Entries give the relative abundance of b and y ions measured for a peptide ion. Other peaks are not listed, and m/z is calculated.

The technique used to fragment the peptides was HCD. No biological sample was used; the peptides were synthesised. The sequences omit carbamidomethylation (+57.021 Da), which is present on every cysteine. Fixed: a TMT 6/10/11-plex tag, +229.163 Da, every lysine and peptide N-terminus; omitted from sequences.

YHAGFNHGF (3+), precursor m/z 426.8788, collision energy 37
166.0863 23 y1
223.1077 5 y2
265.6499 36 b2²⁺
301.1684 9 b3²⁺
329.6791 29 b4²⁺
360.1666 11 y3
393.2336 100 b1
403.2133 8 b5²⁺
460.2348 15 b6²⁺
474.2096 2 y4
530.2924 44 b2
601.3296 11 b3
658.3510 17 b4
678.2994 5 y6
749.3365 2 y7
805.4194 6 b5
919.4623 4 b6

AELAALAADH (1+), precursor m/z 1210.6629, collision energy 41
156.0768 19 y1
271.1037 8 y2
301.2073 30 b1
342.1408 4 y3
413.1779 3 y4
430.2499 100 b2
526.2620 1 y5
543.3340 66 b3
614.3711 83 b4
685.4082 46 b5
798.4922 9 b6
869.5294 2 b7

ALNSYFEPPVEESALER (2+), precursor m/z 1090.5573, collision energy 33
175.1190 28 y1
301.2073 48 b1
304.1616 2 y2
414.2914 36 b2
417.2456 4 y3
488.2827 4 y4
528.3343 32 b3
563.7906 2 y10²⁺
575.3148 20 y5
615.3663 28 b4
704.3574 16 y6
778.4297 30 b5
833.4000 6 y7
925.4981 28 b6
1029.5211 8 y9
1054.5406 82 b7
1126.5739 100 y10
1151.5934 4 b8
1255.6165 10 y11
1347.7146 2 b10
1402.6849 14 y12
1565.7482 4 y13
1652.7803 4 y14
1766.8231 4 y15
1879.9072 2 y16

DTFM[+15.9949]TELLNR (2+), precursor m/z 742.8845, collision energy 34
175.1190 96 y1
289.1619 17 y2
345.1971 100 b1
402.2459 12 y3
446.2448 41 b2
515.3300 69 y4
593.3132 32 b3
644.3726 37 y5
740.3486 11 b4
745.4203 17 y6
841.3963 5 b5
892.4557 3 y7
970.4389 17 b6
1039.5240 2 y8
1083.5229 9 b7
1140.5718 5 y9
1196.6071 4 b8
1310.6500 3 b9

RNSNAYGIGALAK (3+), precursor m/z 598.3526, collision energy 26
280.7021 7 y3²⁺
351.1982 2 b4²⁺
376.2757 31 y1
386.7168 12 b5²⁺
401.2734 4 y6²⁺
447.3128 84 y2
468.2485 25 b6²⁺
496.7592 36 b7²⁺
511.3158 2 y8²⁺
553.3012 90 b8²⁺
560.3969 42 y3
581.8120 62 b9²⁺
617.3305 100 b10²⁺
631.4340 22 y4
673.8726 70 b11²⁺
688.4555 66 y5
709.3911 22 b12²⁺
772.4263 3 b5
801.5396 4 y6
858.5610 9 y7
935.4896 6 b6
992.5111 9 b7
1105.5952 5 b8
1233.6538 3 b10

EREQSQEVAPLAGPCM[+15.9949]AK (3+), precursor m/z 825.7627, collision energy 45
258.1606 2 b2²⁺
322.6819 3 b3²⁺
359.2128 7 b1
376.2757 40 y1
377.6931 3 y4²⁺
386.7112 2 b4²⁺
426.2195 4 y5²⁺
430.2272 6 b5²⁺
447.3128 43 y2
454.7302 1 y6²⁺
494.2565 31 b6²⁺
515.3139 5 b2
558.7778 100 b7²⁺
595.3172 3 y9²⁺
608.3120 29 b8²⁺
643.8306 19 b9²⁺
692.3569 5 b10²⁺
748.8990 2 b11²⁺
754.3789 5 y4
772.4151 3 b4
851.4316 2 y5
859.4471 8 b5
908.4531 2 y6
979.4902 1 y7
987.5057 10 b6
1116.5483 37 b7
1189.6271 1 y9
1215.6167 10 b8
1260.6642 4 y10
1286.6538 8 b9
1496.7906 1 b11

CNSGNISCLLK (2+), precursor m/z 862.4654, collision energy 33
376.2757 100 y1
390.2009 30 b1
489.3598 31 y2
504.2438 20 b2
591.2758 15 b3
602.4438 14 y3
648.2973 10 b4
762.3402 32 b5
762.4745 14 y4
849.5065 39 y5
875.4243 24 b6
1076.6335 4 y7
1122.4869 16 b8
1133.6550 7 y8
1220.6870 6 y9
1235.5710 15 b9
1334.7300 7 y10
1348.6550 13 b10

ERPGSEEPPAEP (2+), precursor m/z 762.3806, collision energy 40
116.0706 35 y1
413.2031 7 y4
443.2350 21 b6²⁺
507.7563 33 b7²⁺
510.2558 15 y5
515.3139 9 b2
556.2827 100 b8²⁺
604.8091 29 b9²⁺
640.3276 30 b10²⁺
704.8489 20 b11²⁺
885.4628 14 b6
1014.5054 29 b7

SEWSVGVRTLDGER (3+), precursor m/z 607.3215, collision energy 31
175.1190 27 y1
317.2022 2 b1
361.1830 56 y3
446.2448 7 b2
476.2100 4 y4
565.8114 6 b8²⁺
589.2940 4 y5
594.8202 2 y11²⁺
616.3353 1 b9²⁺
632.3242 4 b3
672.8773 4 b10²⁺
687.8599 11 y12²⁺
690.3417 8 y6
719.3562 13 b4
730.3907 100 b11²⁺
752.3812 4 y13²⁺
758.9015 5 b12²⁺
818.4246 5 b5
823.4228 38 b13²⁺
846.4428 1 y7
875.4460 7 b6
974.5145 2 b7

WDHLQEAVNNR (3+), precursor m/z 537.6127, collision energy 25
175.1190 5 y1
334.6713 100 b3²⁺
391.2133 67 b4²⁺
403.2048 24 y3
415.7094 14 y7²⁺
455.2426 100 b5²⁺
472.2514 29 y8²⁺
502.2732 29 y4
519.7639 71 b6²⁺
531.2765 24 b2
540.7809 10 y9²⁺
555.2825 52 b7²⁺
573.3104 52 y5
604.8167 10 b8²⁺
668.3354 95 b3
702.3529 90 y6
781.4194 29 b4
830.4115 81 y7
943.4955 10 y8

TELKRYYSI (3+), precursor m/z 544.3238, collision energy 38
132.1019 18 y1
219.1339 26 y2
331.2179 8 b1
382.1973 2 y3
460.2605 34 b2
465.8049 34 b4²⁺
529.8134 13 y6²⁺
543.8554 100 b5²⁺
573.3445 3 b3
586.3555 21 y7²⁺
650.8768 11 y8²⁺
706.9188 2 b7²⁺
1058.6196 2 y6